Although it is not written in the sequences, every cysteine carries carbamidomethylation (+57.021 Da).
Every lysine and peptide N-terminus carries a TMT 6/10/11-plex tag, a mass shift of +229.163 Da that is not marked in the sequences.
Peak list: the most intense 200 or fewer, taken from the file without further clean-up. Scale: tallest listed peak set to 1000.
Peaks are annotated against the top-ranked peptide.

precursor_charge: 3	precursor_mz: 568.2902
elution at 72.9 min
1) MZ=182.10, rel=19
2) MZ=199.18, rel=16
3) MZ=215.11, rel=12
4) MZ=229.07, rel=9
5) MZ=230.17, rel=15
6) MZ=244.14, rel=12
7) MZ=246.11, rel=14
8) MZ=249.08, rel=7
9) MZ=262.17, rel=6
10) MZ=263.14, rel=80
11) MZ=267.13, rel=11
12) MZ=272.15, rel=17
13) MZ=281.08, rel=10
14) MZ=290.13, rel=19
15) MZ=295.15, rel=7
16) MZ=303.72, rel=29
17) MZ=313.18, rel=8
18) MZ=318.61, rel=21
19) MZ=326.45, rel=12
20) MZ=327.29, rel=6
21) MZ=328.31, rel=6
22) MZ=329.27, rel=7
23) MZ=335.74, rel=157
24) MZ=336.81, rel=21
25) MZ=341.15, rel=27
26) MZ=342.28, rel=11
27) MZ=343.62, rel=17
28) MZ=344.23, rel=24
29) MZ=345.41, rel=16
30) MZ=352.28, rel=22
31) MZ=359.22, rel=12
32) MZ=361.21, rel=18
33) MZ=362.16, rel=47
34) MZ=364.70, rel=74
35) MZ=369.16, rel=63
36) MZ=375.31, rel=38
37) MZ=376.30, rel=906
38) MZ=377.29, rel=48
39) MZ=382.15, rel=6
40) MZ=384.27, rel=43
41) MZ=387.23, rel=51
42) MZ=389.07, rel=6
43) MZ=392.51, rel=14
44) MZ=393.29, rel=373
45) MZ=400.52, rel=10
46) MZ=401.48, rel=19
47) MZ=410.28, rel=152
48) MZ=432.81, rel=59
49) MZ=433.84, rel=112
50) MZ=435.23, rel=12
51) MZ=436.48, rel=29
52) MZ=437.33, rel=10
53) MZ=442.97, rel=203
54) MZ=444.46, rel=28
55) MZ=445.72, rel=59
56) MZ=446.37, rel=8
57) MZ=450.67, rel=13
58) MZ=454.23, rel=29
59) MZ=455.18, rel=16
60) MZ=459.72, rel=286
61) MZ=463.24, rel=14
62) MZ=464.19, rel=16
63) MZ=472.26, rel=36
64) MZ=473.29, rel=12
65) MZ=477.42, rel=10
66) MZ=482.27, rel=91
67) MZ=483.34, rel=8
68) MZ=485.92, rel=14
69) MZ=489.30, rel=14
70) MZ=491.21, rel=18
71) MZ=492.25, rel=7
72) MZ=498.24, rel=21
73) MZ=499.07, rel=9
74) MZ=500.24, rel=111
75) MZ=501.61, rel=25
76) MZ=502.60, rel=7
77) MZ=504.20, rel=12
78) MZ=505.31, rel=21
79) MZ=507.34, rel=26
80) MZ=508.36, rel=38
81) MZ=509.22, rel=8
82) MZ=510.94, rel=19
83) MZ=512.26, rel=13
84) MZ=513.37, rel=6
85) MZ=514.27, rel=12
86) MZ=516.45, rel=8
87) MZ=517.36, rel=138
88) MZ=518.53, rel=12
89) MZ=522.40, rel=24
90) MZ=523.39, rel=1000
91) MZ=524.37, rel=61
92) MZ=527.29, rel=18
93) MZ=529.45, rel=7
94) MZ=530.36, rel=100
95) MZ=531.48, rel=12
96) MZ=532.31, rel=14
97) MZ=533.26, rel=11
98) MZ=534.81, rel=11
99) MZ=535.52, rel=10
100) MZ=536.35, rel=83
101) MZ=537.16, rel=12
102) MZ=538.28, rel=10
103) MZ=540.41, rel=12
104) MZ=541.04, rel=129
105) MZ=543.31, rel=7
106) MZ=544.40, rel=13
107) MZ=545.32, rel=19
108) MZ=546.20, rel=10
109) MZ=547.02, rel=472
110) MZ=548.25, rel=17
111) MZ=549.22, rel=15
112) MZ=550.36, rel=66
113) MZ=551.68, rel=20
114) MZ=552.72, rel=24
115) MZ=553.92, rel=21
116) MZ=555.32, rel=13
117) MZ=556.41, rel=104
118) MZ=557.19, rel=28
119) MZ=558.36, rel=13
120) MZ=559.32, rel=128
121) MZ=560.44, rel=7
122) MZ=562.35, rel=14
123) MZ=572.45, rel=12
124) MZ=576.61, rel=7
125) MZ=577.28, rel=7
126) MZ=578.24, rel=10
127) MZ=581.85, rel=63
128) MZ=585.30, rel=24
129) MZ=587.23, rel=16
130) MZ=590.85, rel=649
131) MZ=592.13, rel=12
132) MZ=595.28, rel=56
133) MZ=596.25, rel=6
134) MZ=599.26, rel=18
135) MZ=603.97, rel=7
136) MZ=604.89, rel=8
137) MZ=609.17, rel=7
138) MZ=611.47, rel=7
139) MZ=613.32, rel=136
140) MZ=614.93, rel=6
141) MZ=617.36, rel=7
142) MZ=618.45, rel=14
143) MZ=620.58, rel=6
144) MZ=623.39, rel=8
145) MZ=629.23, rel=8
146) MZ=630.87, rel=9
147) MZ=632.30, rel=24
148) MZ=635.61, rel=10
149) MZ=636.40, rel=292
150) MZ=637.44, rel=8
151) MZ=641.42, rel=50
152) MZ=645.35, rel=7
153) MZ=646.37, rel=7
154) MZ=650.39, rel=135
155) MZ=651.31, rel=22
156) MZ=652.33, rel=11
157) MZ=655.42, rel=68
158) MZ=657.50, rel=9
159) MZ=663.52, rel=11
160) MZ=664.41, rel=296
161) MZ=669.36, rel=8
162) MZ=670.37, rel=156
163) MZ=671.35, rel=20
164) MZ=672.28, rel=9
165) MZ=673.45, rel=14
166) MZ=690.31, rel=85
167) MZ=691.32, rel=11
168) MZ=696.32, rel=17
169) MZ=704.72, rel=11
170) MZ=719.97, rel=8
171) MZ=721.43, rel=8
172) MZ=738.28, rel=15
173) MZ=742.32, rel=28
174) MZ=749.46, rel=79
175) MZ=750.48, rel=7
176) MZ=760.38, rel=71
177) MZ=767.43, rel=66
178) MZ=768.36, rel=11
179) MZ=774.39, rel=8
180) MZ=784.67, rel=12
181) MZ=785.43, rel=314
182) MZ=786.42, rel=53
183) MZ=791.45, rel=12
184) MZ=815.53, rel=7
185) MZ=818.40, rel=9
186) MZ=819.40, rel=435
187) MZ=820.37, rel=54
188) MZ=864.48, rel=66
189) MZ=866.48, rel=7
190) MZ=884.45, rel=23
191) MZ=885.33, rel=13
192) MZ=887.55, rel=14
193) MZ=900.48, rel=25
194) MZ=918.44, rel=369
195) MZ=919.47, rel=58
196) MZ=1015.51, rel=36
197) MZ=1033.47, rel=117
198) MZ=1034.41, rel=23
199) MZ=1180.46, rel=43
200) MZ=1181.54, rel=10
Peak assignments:
ion	m/z
y3^2	335.74
b1	344.23
y1	376.30
y1+i	377.29
y4^2	393.29
b5^2	410.28
y5-H2O^2	433.84
y5^2	442.97
b6^2	459.72
y2-H2O	505.31
y6^2	507.34
b7^2	517.36
y2	523.39
y2+i	524.37
b3	530.36
b3+i	531.48
b8^2	590.85
b9^2	664.41
y3	670.37
y3+i	671.35
b4	690.31
b4+i	691.32
y4-H2O	767.43
y4-H2O+i	768.36
y4	785.43
y4+i	786.42
b5	819.40
b5+i	820.37
y5	884.45
y5+i	885.33
b6-H2O	900.48
b6	918.44
b6+i	919.47
b7-H2O	1015.51
b7	1033.47
b7+i	1034.41
b8	1180.46
b8+i	1181.54
Best match: NVSCEVDM[Oxidation]FK 0.99
Elemental formula: C67[13C]8H121N15[15N]2O23S2
Precursor error: +0.9 ppm
Intensity explained: 59%
Protein: Polyribonucleotide nucleotidyltransferase 1, mitochondrial (PNPT1, Q8TCS8)
Location: 369-378
Organism: Homo sapiens
Precursor neutral mass: 1701.849 Da
Order taken from the database: V2-S3

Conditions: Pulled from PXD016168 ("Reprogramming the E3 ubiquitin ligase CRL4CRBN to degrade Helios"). Biological source: Homo sapiens. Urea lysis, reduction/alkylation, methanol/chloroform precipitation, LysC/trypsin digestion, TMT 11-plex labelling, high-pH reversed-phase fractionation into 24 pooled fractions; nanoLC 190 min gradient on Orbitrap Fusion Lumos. Experimental condition: run type: fraction series; strain: Jurkat; material: cells; health: T-cell acute lymphoblastic leukemia cell line; time: 4 hours; tmt channels: vehicle (DMSO) x3, ALV1 1 µM, ALV2 1 µM; fraction: 4. The digestion used trypsin. Instrument: Orbitrap Fusion Lumos, CID. MS2 resolution: low (0.5 m/z tolerance).